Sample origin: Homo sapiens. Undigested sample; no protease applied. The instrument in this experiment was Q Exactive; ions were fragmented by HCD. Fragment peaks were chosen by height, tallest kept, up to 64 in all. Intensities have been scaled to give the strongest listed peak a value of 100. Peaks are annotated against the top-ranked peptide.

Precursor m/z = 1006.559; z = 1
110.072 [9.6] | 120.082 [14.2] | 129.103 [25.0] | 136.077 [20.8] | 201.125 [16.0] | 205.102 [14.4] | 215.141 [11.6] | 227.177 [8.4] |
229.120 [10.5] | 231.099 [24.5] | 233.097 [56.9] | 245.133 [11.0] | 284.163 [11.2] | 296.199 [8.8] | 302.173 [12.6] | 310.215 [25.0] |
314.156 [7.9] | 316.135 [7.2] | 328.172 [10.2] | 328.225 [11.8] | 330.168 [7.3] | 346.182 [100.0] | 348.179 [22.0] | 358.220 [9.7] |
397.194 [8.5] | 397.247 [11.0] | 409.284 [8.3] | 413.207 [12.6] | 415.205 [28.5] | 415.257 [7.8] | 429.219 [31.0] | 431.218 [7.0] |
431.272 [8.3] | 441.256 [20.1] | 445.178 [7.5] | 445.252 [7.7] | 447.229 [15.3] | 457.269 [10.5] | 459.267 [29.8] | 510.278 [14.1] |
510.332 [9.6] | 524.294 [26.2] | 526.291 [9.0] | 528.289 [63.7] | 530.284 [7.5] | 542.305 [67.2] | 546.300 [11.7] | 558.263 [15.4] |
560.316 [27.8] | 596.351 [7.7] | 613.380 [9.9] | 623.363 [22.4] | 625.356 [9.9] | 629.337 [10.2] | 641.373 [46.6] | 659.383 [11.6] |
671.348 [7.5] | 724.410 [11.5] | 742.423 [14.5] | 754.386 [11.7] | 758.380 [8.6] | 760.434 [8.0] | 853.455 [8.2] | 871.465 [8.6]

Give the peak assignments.
y3 +TEV at 348.179 | b2 +TM at 233.097 | b3 +L at 346.182 | b4 +L at 459.267 | b5 +T at 560.316 | b6 +V at 659.383 | b7 +T at 760.434 | y2-H2O at 229.120 | y3-H2O at 330.168 | y5-H2O at 530.284 | b4-H2O at 441.256 | b5-H2O at 542.305 | b6-H2O at 641.373 | b7-H2O at 742.423 | b8-H2O at 871.465 | a2 at 205.102 | a4 at 431.272 | int. TVT-H2O at 284.163 | int. TVT at 302.173 | int. LLT-H2O at 310.215 | int. LLT at 328.225 | int. MLL at 358.220 | int. LTVT at 415.257 | int. TVTE at 431.218

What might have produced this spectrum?
TMLLTVTEV, probability 99%

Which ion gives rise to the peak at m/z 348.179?
The signal at m/z 348.179 is annotated y3: the last 3 residues (TEV), charge 1+.

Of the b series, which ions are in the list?
b2, b3, b4, b5, b6 and b7.

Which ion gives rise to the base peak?
You are looking at b3 at m/z 346.182, which corresponds to the first 3 residues (TML), charge 1+.

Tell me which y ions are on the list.
y3.